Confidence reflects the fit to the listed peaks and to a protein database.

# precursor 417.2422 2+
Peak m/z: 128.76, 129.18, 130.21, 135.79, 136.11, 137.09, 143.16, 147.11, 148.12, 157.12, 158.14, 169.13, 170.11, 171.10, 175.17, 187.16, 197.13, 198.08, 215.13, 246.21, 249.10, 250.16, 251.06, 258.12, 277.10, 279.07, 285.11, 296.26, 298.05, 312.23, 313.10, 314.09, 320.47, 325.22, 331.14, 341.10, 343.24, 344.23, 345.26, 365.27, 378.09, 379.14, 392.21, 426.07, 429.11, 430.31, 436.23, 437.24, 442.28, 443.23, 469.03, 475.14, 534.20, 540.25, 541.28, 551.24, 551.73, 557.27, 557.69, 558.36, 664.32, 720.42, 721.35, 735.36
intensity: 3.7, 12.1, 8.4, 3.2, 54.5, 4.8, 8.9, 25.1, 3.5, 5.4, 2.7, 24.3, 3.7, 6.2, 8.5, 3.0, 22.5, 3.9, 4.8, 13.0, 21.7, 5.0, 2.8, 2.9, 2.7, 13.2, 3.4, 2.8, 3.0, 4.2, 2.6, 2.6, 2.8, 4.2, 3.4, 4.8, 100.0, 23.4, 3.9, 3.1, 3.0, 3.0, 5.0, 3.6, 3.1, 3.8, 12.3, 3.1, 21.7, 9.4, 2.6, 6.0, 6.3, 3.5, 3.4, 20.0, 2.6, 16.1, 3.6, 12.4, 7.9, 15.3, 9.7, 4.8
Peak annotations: 147.11 y1 +K, 246.21 y2 +V, 343.24 y3 +P, 442.28 y4 +V, 557.27 y5 +D, 720.42 y6 +Y, 277.10 b2 +LY, 392.21 b3 +D, 129.18 y1-H2O, 325.22 y3-H2O, 249.10 a2, 136.11 Imm-Y
Top hit: LYDVPVK
Chance of being right: 0.99
Competing matches: none found
Molecular formula: C40H64N8O11; Theoretical neutral mass: 832.4695 Da; Precursor mass error: +0.5 ppm; Explained intensity: 47%; Organism: Trichodesmium erythraeum; Order not fixed by the main ion series: none

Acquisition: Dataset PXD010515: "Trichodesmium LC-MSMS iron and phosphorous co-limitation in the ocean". Sample organism: Trichodesmium erythraeum IMS101. The sample was digested using trypsin. Acquisition was done on Orbitrap Fusion. Fragment m/z values are accurate only to about 0.5.